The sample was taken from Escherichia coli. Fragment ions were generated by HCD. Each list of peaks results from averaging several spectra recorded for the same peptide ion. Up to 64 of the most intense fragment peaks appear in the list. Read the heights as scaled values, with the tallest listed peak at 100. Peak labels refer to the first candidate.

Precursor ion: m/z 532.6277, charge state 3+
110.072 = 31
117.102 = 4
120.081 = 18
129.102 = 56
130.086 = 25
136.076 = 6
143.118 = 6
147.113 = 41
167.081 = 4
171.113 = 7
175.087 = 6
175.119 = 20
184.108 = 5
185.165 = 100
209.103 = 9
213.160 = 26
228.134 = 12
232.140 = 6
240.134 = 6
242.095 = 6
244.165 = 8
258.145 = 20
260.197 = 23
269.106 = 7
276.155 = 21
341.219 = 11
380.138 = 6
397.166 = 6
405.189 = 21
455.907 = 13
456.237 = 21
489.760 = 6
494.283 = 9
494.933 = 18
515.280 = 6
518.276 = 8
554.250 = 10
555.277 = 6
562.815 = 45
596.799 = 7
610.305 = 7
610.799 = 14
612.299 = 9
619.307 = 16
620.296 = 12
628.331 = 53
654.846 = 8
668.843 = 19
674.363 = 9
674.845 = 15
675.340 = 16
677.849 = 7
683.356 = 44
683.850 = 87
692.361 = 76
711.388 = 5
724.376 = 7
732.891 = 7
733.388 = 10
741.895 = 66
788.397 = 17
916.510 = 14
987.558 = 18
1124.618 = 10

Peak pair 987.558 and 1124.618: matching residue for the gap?
Spacing 137.060 -> histidine (H), residue mass 137.059.

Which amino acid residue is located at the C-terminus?
Lysine (K)

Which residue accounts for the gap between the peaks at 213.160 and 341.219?
It works out to 128.059, which fits glutamine (Q) (residue mass 128.059).

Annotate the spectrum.
147.113 is y1 +K, 260.197 is y2 +I, 987.558 is y8, 494.283 is y8²⁺, 1124.618 is y9 +H, 562.815 is y9²⁺, 628.331 is y10²⁺ +M, 692.361 is y11²⁺ +Q, 741.895 is y12²⁺ +V, 494.933 is y12³⁺, 213.160 is b2 +IV, 341.219 is b3 +Q, 668.843 is b11²⁺, 129.102 is y1-H2O, 130.086 is y1-NH3, 683.356 is y11-H2O²⁺, 683.850 is y11-NH3²⁺, 732.891 is y12-H2O²⁺, 733.388 is y12-NH3²⁺, 185.165 is a2, 209.103 is HA internal, 228.134 is VQ internal, 269.106 is MH internal, 397.166 is QMH internal, 110.072 is immonium H

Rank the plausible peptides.
IVQMHANKREEIK [99%]